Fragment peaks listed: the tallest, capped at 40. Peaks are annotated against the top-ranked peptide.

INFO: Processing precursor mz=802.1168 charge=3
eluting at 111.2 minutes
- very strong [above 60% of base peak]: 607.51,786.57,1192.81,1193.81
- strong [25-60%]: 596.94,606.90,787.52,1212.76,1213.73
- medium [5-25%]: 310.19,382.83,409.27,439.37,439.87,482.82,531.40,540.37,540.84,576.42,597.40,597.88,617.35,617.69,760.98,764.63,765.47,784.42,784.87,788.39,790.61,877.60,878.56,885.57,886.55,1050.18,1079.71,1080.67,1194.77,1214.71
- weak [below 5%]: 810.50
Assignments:
| m/z | ion |
|---|---|
| 576.42 | y5 |
| 786.57 | y7 +PL |
| 885.57 | y8 +V |
| 1212.76 | y11 +PET |
| 606.90 | y11++ |
| 617.69 | b3 +(tmtpro)-IAQ |
| 382.83 | b4++ +F |
| 877.60 | b5 +L |
| 439.37 | b5++ |
| 1079.71 | b7 +SD |
| 540.37 | b7++ |
| 1192.81 | b8 +I |
| 596.94 | b8++ |
| 764.63 | y14++ or b4 |
| 787.52 | y7 M+1 |
| 1080.67 | b7 M+1 |
| 1193.81 | b8 M+1 |
First choice: (tmtpro)-IAQFLSDIPETVPLSTVNR
Confidence: probable
Not ruled out: none
Formula: C102[13C]7H179N25[15N]2O33
Error: -2.0 ppm
Intensity explained: 65%
Backbone bonds with an ion: 8 of 18
Protein match: 3-ketoacyl-CoA thiolase, peroxisomal (ACAA1, P09110)
Location: 103-121
Observed mass: 2403.329 Da
Residues the ladder does not order: I1-Q3, S6-D7, P9-T11, P13-L14, S15-R19

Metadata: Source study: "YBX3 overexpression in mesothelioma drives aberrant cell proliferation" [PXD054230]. Taxonomy: Homo sapiens. OOPS (AGPC phase partition) interfaces and inputs solubilised in RapiGest, reduced, alkylated, trypsin digested, TMTpro labelled, high-pH reverse-phase fractionated; nano-LC C18 on Orbitrap Eclipse, DDA with TMT MS2/MS3. Experimental condition: material: cultured cells; extract: OOPS interface (RNA-bound proteins); mixed conditions: mesothelioma patient-derived cell lines 7T, 8T, 13T and healthy primary control cells. Proteins were digested with trypsin. Ion dissociation was performed by CID. Expect fragment mass errors of up to 0.5 m/z.